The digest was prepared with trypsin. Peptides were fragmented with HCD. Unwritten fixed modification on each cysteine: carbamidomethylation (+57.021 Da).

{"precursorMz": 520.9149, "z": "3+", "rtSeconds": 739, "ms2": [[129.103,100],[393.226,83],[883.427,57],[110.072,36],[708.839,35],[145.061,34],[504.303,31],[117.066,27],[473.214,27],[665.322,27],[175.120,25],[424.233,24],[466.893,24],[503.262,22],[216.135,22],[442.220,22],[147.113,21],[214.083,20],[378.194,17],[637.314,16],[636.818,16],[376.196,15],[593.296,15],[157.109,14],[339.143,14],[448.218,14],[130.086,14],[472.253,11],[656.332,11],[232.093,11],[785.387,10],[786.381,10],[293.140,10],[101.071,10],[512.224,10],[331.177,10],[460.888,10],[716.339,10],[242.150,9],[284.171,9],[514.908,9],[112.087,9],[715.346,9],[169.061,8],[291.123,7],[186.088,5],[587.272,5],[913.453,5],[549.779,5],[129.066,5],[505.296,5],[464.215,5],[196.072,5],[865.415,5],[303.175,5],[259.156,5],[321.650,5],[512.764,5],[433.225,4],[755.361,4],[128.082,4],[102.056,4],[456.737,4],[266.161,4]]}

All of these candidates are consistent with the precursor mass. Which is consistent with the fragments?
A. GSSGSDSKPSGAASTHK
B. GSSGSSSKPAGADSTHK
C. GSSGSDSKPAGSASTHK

B fits best. Number of matched b and y ions: 9 for A, 15 for B and 9 for C.

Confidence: 0.99
Matched peaks:
* 110.072 = H immonium
* 117.066 = a2
* 129.103 = y1-H2O
* 130.086 = y1-NH3
* 145.061 = b2
* 147.113 = y1
* 214.083 = b3-H2O
* 232.093 = b3
* 266.161 = y2-H2O
* 284.171 = y2
* 442.220 = y9(2+)
* 472.253 = y4
* 514.908 = precursor-H2O(3+)
* 549.779 = y11(2+)
* 587.272 = y5
* 593.296 = y12(2+)
* 636.818 = y13(2+)
* 665.322 = y14(2+)
* 708.839 = y15(2+)
* 715.346 = y7
* 786.381 = y8
* 865.415 = y9-H2O
* 883.427 = y9